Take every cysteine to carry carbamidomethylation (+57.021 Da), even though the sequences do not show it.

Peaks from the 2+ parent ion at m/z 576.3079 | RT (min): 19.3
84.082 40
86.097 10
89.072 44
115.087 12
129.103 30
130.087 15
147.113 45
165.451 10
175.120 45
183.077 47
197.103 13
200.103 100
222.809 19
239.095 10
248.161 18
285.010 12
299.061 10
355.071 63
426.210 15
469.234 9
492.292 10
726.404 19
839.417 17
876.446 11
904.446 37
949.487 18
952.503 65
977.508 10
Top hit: AQLQEIAQTK with a sodium ion in place of a proton (+21.982 Da) (unlocalised) (toss-up, 40%)
Fragment annotation: K-NH3 immonium = 84.082, L/I immonium = 86.097, y1-H2O = 129.103, y1-NH3 = 130.087, y1 = 147.113, b2-NH3 = 183.077, b2 = 200.103, y2 = 248.161, y7 = 839.417, b8 = 904.446, y8 = 952.503

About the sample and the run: Protein cleavage by trypsin. Acquired with HCD fragmentation.